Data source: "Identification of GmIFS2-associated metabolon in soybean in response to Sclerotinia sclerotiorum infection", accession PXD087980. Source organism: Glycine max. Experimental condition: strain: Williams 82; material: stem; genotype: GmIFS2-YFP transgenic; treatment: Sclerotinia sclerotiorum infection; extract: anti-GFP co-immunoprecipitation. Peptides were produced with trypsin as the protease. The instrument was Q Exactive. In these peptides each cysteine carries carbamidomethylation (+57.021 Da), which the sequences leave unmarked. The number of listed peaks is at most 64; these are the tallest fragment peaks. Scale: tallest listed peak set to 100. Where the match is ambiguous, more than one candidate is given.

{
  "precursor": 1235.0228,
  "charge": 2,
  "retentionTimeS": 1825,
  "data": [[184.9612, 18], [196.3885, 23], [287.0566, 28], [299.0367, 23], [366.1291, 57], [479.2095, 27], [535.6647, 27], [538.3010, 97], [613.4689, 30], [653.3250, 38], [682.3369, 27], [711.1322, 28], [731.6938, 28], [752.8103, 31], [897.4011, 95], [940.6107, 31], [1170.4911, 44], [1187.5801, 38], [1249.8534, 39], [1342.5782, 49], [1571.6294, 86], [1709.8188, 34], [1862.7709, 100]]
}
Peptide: SDYLQGSFGGDATASDEDDLYSR
Confidence: 90%
Molecular formula: C103H149N27O44
Error: +2.4 ppm
Share of listed intensity explained: 59%
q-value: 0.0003
Source protein: 26S proteasome regulatory subunit 6B homolog (LOC100783650, A0A0R0EW30)
Taxon: Glycine max
Measured neutral mass: 2468.031 Da
Order not fixed by the main ion series: S1-Y3, G6-F8, G9-D11, A12-T13, A14-D16, E17-D18, L20-R23
Annotation:
538.3010  y4
653.3250  y5
897.4011  y7
1170.4911  y10
1342.5782  y12
1571.6294  y15
1862.7709  y18
366.1291  b3
479.2095  b4